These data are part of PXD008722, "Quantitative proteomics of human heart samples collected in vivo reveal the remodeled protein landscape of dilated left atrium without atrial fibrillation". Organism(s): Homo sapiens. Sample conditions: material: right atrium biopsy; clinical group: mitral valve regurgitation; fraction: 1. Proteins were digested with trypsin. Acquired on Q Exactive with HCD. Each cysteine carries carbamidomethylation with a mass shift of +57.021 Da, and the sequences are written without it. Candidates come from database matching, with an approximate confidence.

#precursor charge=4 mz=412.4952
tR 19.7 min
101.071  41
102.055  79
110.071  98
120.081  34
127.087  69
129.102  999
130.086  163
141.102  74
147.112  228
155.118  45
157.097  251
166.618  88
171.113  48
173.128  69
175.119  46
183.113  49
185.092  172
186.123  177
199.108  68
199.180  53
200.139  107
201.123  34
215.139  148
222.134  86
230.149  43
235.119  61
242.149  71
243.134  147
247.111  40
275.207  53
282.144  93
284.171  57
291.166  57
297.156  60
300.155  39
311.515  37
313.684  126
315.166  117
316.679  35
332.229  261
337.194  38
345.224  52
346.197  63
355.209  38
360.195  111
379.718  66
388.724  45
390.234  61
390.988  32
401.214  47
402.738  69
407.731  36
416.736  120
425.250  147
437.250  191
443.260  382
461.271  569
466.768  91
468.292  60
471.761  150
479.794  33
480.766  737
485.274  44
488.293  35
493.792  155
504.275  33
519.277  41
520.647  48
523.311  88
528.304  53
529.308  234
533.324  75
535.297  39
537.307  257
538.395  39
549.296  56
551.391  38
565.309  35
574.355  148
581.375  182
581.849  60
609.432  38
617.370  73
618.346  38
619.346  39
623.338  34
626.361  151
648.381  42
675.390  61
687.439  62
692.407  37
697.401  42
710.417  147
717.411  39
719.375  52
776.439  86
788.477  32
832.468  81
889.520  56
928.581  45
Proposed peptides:
1) SPTKAPHLQLIEGKK 99%
Mods: none | Theoretical neutral mass: 1645.9515 Da | Share of listed intensity explained: 64% | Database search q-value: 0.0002 | Protein's organism: Homo sapiens | Observed mass: 1645.952 Da | Order taken from the database: T3-K4
Peak identities: Imm-Q at 101.071, Imm-E at 102.055, Imm-H at 110.071, y1-H2O at 129.102, y1-NH3 at 130.086, y1 at 147.112, a2 at 157.097, y3^2+ at 166.618, b2 at 185.092, int. GK at 186.123, b4-NH3^2+ at 199.108, int. KA at 200.139, int. IE-CO at 215.139, y4-H2O^2+ at 222.134, int. TK at 230.149, int. PH at 235.119, int. LQ at 242.149, int. IE at 243.134, y2 at 275.207, int. IEG-H2O at 282.144, int. EGK-H2O at 297.156, int. IEG at 300.155, int. EGK at 315.166, y3 at 332.229, b7^2+ at 360.195, b8-H2O^2+ at 407.731, b8^2+ at 416.736, y4-H2O at 443.260, y4 at 461.271, b9-H2O^2+ at 471.761, b9^2+ at 480.766, b5 at 485.274, y13^3+ at 488.293, y14^3+ at 520.647, b10-H2O^2+ at 528.304, y9^2+ at 533.324, b10^2+ at 537.307, y5 at 574.355, y10^2+ at 581.849, y11^2+ at 617.370, y6 at 687.439, b8 at 832.468, y8 at 928.581